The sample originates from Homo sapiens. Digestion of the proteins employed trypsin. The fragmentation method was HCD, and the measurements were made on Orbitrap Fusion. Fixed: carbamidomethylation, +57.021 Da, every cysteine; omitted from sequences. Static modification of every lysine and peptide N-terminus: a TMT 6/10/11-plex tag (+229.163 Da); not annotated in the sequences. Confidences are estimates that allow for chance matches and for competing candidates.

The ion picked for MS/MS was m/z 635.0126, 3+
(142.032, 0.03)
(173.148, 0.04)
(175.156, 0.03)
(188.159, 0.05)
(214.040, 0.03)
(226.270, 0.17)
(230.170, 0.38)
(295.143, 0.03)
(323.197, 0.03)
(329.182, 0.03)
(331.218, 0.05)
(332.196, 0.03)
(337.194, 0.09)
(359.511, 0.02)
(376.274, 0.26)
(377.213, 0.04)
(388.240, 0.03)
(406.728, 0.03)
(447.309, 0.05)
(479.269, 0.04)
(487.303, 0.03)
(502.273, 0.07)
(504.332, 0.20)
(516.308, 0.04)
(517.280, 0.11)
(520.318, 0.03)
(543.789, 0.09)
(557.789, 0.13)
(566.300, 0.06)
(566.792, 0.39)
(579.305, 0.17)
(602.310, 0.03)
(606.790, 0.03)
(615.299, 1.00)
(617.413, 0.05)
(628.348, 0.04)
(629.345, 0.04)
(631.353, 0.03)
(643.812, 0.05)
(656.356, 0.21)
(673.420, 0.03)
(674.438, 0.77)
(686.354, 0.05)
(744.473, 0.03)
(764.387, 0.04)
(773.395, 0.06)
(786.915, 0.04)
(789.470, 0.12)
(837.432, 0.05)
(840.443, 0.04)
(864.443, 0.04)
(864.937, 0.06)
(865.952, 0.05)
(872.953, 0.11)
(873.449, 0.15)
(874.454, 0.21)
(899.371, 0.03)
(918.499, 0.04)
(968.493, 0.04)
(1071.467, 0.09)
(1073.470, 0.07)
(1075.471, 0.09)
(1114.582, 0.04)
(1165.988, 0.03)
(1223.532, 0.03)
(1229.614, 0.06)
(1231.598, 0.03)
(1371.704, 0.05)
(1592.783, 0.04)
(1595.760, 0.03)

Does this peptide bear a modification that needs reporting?
Yes. Reportable: deamidation on N9.

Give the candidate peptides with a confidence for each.
TGERPSQEN[Deamidated]GIQK - high

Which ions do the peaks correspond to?
615.299 = b9^2, 674.438 = y4, 230.170 = whole tag, 376.274 = y1, 656.356 = b4-NH3, 504.332 = y2, 557.789 = b8^2, 789.470 = y5, 517.280 = b3, 337.194 = b4^2, 1229.614 = b9, 331.218 = b1, 617.413 = y3, 643.812 = b10^2, 918.499 = y6, 764.387 = b12^2, 629.345 = prec-NH3^3, 968.493 = b7-NH3, 1114.582 = b8, 840.443 = b6-NH3, 377.213 = b5-NH3^2, 786.915 = y12^2, 487.303 = y2-NH3, 388.240 = b2, 606.790 = b9-NH3^2

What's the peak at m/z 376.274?
m/z 376.274 is y1: the last residue (K), charge 1+.

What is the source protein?
Oxysterol-binding protein-related protein 2 (OSBPL2, Q9H1P3), residues 47 to 59.

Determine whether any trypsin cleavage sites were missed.
None.

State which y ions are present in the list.
y1, y2, y3, y4, y5, y6 and y12.